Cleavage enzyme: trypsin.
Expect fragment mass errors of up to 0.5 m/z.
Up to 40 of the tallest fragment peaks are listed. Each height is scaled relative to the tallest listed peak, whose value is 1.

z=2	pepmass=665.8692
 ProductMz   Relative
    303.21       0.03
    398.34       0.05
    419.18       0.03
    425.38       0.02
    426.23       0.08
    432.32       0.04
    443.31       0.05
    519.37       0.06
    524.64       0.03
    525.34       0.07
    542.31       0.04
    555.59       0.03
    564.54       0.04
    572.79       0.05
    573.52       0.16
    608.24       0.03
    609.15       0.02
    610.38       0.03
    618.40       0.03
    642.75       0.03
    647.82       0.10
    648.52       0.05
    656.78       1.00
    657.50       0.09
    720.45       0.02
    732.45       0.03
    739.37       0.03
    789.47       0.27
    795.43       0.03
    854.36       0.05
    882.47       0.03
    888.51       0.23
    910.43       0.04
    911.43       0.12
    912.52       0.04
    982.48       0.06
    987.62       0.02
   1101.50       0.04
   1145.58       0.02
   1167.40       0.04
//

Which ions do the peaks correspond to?
  656.78 parent-H2O++
  789.47 y8
  888.51 y9
  426.23 b4-NH3
  525.34 b5-NH3
  519.37 y5
  443.31 b4
  432.32 y4
  542.31 b5
  795.43 b8-NH3
  618.40 y6
  882.47 b9-NH3
  732.45 y7
  425.38 b4-H2O
  987.62 y10

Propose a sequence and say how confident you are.
QTNVVGNVSSVVK - secure

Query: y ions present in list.
y4, y5, y6, y7, y8, y9 and y10.

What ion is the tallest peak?
At m/z 656.78: parent-H2O++, corresponding to the whole peptide after loss of water.